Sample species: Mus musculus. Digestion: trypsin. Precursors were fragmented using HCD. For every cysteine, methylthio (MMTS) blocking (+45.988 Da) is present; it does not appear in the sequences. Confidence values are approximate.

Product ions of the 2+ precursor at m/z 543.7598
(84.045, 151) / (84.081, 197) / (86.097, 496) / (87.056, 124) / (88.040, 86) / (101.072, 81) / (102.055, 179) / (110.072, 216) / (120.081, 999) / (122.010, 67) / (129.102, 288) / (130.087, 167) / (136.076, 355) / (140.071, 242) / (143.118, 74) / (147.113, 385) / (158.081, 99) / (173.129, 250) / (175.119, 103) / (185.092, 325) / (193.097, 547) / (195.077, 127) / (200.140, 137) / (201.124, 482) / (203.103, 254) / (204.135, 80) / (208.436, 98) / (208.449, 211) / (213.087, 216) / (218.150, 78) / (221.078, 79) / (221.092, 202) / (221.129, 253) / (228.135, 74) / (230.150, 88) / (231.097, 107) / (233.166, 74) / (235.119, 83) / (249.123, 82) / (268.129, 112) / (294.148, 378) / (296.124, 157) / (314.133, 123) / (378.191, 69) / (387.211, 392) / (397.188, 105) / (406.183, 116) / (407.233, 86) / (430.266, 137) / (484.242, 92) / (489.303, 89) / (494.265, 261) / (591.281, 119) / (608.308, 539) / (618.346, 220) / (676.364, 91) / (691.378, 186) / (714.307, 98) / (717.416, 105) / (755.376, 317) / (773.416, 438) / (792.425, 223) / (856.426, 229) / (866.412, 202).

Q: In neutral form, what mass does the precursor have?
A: 1085.505 Da, from (m/z − 1.00728) × 2.

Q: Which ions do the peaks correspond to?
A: 147.11: y1+ +K, 294.15: y2+ +M(+15.99), 407.23: y3+ +I, 494.27: y4+ +S, 608.31: y5+ +N, 755.38: y6+ +F, 378.19: y6++, 856.43: y7+ +T, 231.10: b2+ +ET, 129.10: y1-H2O+, 130.09: y1-NH3+, 230.15: y2-CH4SO+, 430.27: y4-CH4SO+, 591.28: y5-NH3+, 691.38: y6-CH4SO+, 792.43: y7-CH4SO+, 213.09: b2-H2O+, 314.13: b3-H2O+, 102.06: a1+, 203.10: a2+, 84.05: imm(E-H2O), 84.08: imm(K-NH3), 86.10: imm(L/I), 87.06: imm(N), 120.08: imm(F)

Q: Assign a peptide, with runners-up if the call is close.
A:
  ETTFNSIM(+15.99)K, almost certain

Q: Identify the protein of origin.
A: Actin, cytoplasmic 2 (Actg1, P63260), residues 276 to 284; the same sequence is also encoded elsewhere (other genes: 2).

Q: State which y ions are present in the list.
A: y1, y2, y3, y4, y5, y6 and y7.

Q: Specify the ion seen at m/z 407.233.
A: The annotation at m/z 407.233 is y3+, which stands for the last 3 residues (IMK), charge 1+.

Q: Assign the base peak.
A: m/z 120.081 corresponds to imm(F), i.e. the immonium ion of phenylalanine.